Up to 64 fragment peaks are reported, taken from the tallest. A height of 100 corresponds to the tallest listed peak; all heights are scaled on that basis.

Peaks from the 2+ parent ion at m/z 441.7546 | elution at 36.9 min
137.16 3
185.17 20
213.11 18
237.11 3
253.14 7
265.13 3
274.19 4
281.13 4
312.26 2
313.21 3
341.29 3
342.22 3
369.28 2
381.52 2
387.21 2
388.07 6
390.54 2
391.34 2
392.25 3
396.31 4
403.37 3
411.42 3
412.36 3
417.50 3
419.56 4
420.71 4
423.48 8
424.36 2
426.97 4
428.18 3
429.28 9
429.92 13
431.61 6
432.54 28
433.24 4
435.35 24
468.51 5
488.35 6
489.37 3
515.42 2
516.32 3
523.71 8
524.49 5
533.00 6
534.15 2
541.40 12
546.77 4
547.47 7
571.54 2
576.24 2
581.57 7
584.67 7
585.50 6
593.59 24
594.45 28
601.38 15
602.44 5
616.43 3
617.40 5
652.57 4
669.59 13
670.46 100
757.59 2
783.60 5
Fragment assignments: {"y3 +TGK[Label:13C(6)15N(2)]": 313.21, "y4 +V": 412.36, "y5 +E": 541.40, "y6 +E": 670.46, "y7 +I": 783.60, "b2 +VI": 213.11, "b3 +E": 342.22, "y1-18": 137.16, "a2": 185.17, "p-18^2": 432.54}
Rank 1: VIEEVTGK[Label:13C(6)15N(2)] (very high)
Monoisotopic mass: 881.4949 Da
Intensity explained: 38%
Bond coverage: 5 of 7
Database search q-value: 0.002

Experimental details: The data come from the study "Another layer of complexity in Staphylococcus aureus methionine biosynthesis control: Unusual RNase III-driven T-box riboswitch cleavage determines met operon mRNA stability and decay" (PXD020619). The sample was sourced from Staphylococcus aureus subsp. aureus str. Newman. Enzyme: trypsin. Method used for fragmentation: CID. Fragments were measured at unit resolution, so match them within 0.5 m/z.